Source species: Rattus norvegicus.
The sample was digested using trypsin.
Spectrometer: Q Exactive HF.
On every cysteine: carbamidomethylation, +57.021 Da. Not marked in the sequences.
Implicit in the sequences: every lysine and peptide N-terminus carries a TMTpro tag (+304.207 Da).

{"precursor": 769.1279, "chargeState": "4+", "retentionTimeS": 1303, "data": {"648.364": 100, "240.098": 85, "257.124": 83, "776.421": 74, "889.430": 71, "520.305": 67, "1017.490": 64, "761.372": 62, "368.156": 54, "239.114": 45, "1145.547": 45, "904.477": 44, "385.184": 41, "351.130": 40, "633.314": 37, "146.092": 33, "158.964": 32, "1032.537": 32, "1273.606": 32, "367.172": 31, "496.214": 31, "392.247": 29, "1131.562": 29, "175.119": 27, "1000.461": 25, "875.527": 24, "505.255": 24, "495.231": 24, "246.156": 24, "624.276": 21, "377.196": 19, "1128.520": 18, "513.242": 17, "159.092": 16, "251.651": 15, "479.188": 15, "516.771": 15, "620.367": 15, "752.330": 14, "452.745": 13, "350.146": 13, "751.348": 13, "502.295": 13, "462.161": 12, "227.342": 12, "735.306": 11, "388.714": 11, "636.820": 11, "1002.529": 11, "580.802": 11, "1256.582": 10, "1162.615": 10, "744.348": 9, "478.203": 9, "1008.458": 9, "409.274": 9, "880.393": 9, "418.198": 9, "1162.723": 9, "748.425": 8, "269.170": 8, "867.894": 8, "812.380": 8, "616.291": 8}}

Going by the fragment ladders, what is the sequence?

At charge 4+, a precursor m/z of 769.1279 gives a neutral mass of 3072.482 Da.

y-ion ladder, read starting at the C-terminus, from H2O plus a proton (19.018):
y1 175.119: +156.101 = R
y2 246.156: +71.037 = A
y3 377.196: +131.040 = M
y4 505.255: +128.059 = Q
y5 633.314: +128.059 = Q
y6 761.372: +128.058 = Q
y7 889.430: +128.058 = Q
y8 1017.490: +128.060 = Q
y9 1145.547: +128.057 = Q
y10 1273.606: +128.059 = Q
The whole peptide (MH+) lies 1799.88 above the last y ion, matching a gap of unknown composition

b-ion series, N-terminus onward, starting at 1.007 (a proton):
b1 392.247: +391.240 = S with the terminal +304.21
b2 520.305: +128.058 = Q
b3 648.364: +128.059 = Q
b4 776.421: +128.057 = Q
b5 904.477: +128.056 = Q
b6 1032.537: +128.060 = Q

From b 1032.537, y 1273.606 and the neutral mass: 768.35 = a gap of unknown composition

What the steps support is SQQQQQ<768.35>QQQQQQQMAR; they leave the rest open.

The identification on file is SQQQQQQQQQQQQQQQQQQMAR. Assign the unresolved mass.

QQQQQQ accounts for the 768.35 gap (calc. 768.351).
Total: 3072.483 Da calculated, 3072.482 Da from the precursor.

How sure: 0.99
Fragment annotation:
| m/z | ion |
|---|---|
| 175.119 | y1 |
| 246.156 | y2 |
| 377.196 | y3 |
| 505.255 | y4 |
| 633.314 | y5 |
| 761.372 | y6 |
| 889.430 | y7 |
| 1017.490 | y8 |
| 1145.547 | y9 |
| 1273.606 | y10 |
| 392.247 | b1 |
| 520.305 | b2 |
| 648.364 | b3 |
| 776.421 | b4 |
| 904.477 | b5 |
| 1032.537 | b6 |
| 616.291 | y5-NH3 |
| 744.348 | y6-NH3 |
| 1000.461 | y8-NH3 |
| 1128.520 | y9-NH3 |
| 1256.582 | y10-NH3 |
| 502.295 | b2-H2O |
| 620.367 | a3 |
| 748.425 | a4 |
| 257.124 | internal-QQ |
| 385.184 | internal-QQQ |
| 513.242 | internal-QQQQ |